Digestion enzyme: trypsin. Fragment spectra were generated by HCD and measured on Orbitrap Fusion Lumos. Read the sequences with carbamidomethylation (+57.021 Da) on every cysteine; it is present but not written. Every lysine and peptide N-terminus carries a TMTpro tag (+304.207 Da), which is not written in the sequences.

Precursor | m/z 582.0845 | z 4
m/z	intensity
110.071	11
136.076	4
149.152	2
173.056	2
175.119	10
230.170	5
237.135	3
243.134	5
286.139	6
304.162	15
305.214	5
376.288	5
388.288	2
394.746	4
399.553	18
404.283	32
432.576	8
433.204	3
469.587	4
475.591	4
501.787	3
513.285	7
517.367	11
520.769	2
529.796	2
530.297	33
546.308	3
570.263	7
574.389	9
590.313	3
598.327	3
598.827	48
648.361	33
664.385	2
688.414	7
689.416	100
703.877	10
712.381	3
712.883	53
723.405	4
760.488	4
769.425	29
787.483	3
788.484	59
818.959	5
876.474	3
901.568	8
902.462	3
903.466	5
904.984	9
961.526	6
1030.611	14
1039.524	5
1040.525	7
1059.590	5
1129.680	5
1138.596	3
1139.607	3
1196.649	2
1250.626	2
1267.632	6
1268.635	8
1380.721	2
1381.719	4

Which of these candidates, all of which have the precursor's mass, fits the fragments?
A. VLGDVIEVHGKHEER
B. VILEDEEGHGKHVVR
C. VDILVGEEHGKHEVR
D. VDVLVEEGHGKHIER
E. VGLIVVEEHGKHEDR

A, namely VLGDVIEVHGKHEER. Count of matched b and y ions: 29 for A, 5 for B, 9 for C, 4 for D and 5 for E.

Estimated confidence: confident
Matched peaks: {"y1": 175.12, "y2": 304.16, "y3": 433.20, "y4": 570.26, "y5++": 501.79, "y6": 1059.59, "y6++": 530.30, "y7": 1196.65, "y7++": 598.83, "y7+++": 399.55, "y8++": 648.36, "y8+++": 432.58, "y9++": 712.88, "y9+++": 475.59, "y10++": 769.43, "y10+++": 513.29, "y11++": 818.96, "y11+++": 546.31, "y12++": 876.47, "y13++": 904.98, "y14++": 961.53, "b1": 404.28, "b2": 517.37, "b3": 574.39, "b4": 689.42, "b5": 788.48, "b6": 901.57, "b7": 1030.61, "b8": 1129.68, "y7-NH3++": 590.31, "y9-H2O++": 703.88, "a1": 376.29, "a5": 760.49, "int(GD)": 173.06, "int(VH)": 237.14, "int(IE)": 243.13, "int(LGD)": 286.14, "imm(H)": 110.07, "intact tag": 305.21}